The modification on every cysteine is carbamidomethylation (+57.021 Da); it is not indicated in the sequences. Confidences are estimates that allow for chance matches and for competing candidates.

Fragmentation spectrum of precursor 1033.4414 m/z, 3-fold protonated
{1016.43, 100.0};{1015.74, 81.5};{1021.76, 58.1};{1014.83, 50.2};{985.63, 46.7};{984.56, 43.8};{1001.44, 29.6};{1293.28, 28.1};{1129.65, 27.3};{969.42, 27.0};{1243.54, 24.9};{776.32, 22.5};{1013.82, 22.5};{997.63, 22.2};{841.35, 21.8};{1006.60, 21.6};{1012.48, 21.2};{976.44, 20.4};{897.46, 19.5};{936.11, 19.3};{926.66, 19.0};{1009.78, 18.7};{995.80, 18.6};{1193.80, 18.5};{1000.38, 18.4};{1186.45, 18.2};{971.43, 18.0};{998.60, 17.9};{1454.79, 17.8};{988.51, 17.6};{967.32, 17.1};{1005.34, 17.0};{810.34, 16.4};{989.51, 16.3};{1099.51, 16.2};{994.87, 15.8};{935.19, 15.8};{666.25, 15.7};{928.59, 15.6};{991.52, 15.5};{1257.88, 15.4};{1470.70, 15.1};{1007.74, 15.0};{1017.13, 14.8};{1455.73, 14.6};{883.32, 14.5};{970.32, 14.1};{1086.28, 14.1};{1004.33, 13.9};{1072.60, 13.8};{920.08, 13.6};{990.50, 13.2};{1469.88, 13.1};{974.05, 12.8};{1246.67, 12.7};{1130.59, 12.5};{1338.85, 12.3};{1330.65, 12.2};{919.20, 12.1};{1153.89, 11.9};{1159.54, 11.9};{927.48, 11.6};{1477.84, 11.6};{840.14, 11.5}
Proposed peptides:
1. IGETLAQQSGSSSSSSSSSSGSSDSGSSSSEEK (99%)
Modified residues: none
Calculated mass: 3097.2927 Da
Share of listed intensity explained: 25%
Bond coverage: 17 of 32
Species: Chlamydomonas reinhardtii
Stretches of unproven order: I1-L5, A6-Q7, G26-K33
Matched peaks:
ion	m/z
y8	810.34
y18^2+	840.14
y19^2+	883.32
y9	897.46
b9 or b20^2+	928.59
b10	985.63
y10	1012.48
b11	1072.60
y24^2+	1086.28
y11	1099.51
y25^2+	1129.65
b12	1159.54
y12	1186.45
y26^2+	1193.80
y13	1243.54
b13	1246.67
y28^2+	1293.28
y14	1330.65

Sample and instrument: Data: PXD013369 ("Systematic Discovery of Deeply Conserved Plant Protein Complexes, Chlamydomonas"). Taxon: Chlamydomonas reinhardtii. The sample: run type: fraction series; material: whole cells; fraction: 50. Cleaved with trypsin. Precursor fragmentation: CID. Fragment masses are of low resolution, good to about 0.5 m/z.